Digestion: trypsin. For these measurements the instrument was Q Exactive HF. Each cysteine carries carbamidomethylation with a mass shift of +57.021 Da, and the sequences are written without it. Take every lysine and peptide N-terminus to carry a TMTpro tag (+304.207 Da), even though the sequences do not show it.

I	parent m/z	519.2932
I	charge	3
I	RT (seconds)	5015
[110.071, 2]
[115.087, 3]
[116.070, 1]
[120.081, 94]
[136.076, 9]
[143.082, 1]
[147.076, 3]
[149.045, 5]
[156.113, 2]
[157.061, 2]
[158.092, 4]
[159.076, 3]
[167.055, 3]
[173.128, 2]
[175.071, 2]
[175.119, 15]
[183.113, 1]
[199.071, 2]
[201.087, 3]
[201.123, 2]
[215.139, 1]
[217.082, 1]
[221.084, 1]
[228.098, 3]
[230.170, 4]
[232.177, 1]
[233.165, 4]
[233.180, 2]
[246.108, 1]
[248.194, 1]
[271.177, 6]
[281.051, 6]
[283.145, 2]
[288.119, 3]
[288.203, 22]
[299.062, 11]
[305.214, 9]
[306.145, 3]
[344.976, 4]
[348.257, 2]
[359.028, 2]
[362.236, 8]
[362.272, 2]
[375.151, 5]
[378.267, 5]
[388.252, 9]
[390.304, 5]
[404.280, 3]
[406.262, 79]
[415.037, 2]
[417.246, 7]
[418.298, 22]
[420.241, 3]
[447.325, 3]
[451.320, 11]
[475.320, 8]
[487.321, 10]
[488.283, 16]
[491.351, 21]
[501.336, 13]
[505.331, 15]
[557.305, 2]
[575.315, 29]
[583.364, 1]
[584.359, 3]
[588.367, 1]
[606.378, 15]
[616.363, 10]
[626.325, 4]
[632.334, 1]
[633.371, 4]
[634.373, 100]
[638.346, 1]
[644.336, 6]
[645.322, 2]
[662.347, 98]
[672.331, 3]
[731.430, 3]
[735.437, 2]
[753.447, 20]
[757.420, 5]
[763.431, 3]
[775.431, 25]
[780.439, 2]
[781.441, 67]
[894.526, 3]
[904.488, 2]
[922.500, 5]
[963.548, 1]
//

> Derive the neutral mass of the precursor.
Using (m/z − 1.00728) × 3, the mass is 1554.858 Da.

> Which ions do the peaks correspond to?
175.119 y_1+ +R, 288.203 y_2+ +I, 417.246 y_3+ +E, 488.283 y_4+ +A, 575.315 y_5+ +S, 662.347 y_6+ +S, 775.431 y_7+ +L, 922.500 y_8+ +F, 418.298 b_1+ +L, 505.331 b_2+ +S, 634.373 b_3+ +E, 781.441 b_4+ +F, 894.526 b_5+ +L, 158.092 y_1-NH3+, 271.177 y_2-NH3+, 557.305 y_5-H2O+, 644.336 y_6-H2O+, 645.322 y_6-NH3+, 757.420 y_7-H2O+, 904.488 y_8-H2O+, 487.321 b_2-H2O+, 616.363 b_3-H2O+, 763.431 b_4-H2O+, 963.548 b_6-H2O+, 390.304 a_1+, 606.378 a_3+, 753.447 a_4+, 147.076 int(SS-CO), 157.061 int(SS-H2O), 159.076 int(SA), 173.128 int(LS-CO), 175.071 int(SS), 183.113 int(LS-H2O), 199.071 int(SE-H2O), 201.087 int(AE), 201.123 int(LS), 217.082 int(SE), 228.098 int(SSA-H2O), 246.108 int(SSA), 288.119 int(SAE), 375.151 int(SSAE), 120.081 imm(F), 305.214 intact tag

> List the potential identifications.
LSEFLSSAEIR [99%]

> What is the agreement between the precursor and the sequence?
Error in ppm: 0.0 (calculated m/z 519.2932).

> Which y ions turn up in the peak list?
y1, y2, y3, y4, y5, y6, y7 and y8.